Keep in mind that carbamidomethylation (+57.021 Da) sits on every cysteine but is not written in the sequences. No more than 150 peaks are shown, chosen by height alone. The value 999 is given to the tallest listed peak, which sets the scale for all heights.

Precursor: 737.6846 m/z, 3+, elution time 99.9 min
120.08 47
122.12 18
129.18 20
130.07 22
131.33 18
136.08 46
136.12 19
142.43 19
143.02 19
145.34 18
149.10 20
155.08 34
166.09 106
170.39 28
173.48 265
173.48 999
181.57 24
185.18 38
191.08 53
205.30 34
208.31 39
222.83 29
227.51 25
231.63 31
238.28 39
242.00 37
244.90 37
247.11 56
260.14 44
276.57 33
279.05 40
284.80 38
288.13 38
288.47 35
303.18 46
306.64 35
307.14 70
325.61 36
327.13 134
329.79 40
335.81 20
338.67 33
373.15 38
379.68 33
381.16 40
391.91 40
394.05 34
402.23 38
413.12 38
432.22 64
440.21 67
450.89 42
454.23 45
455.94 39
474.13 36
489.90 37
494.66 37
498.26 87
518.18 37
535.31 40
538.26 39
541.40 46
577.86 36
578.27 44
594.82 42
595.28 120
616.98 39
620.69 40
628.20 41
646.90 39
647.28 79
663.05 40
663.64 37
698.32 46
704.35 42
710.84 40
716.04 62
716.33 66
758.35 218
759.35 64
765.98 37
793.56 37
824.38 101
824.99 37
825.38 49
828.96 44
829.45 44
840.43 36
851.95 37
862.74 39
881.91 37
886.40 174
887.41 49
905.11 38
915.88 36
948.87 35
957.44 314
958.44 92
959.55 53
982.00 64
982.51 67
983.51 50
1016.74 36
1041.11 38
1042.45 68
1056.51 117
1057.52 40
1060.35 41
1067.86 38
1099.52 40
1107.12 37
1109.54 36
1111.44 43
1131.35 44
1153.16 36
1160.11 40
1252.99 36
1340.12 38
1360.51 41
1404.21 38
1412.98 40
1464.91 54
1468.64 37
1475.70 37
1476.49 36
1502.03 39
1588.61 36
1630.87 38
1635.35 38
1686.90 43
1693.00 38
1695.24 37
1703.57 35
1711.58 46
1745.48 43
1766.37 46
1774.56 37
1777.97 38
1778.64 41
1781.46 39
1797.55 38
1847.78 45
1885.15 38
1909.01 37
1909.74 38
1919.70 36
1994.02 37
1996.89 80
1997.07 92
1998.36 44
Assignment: MSPGTELPNDLVAQYYEQR [0.99]
Protein match: NADH:flavin oxidoreductase/NADH oxidase N-terminal domain-containing protein (CHLRE_17g727300v5, A8J6R7) | Residues: 35-53 | Precursor neutral mass: 2210.032 Da | Residues whose order the peaks leave open: M1-G4, T5-L7, P8-D10, Q18-R19
Ion assignments: 303.18 y2, 432.22 y3, 595.28 y4, 758.35 y5, 379.68 y5^2, 886.40 y6, 957.44 y7, 1056.51 y8, 373.15 b4, 716.33 b7, 1042.45 b10, 698.32 b7-H2O, 191.08 a2, 288.13 a3, 327.13 int(PND), 440.21 int(LPND), 454.23 int(ELPN), 498.26 int(PGTEL), 136.08 imm(Y), 759.35 y5 13C, 887.41 y6 13C, 958.44 y7 13C, 1057.52 y8 13C

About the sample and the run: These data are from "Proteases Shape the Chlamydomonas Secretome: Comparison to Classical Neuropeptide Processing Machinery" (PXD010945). organism=Chlamydomonas reinhardtii. Conditions of this sample: material: soluble secretome of mating gametes; extract: SDS-PAGE gel slice, tryptic digest. Digestion enzyme: trypsin. Data were collected with HCD fragmentation on Orbitrap Fusion.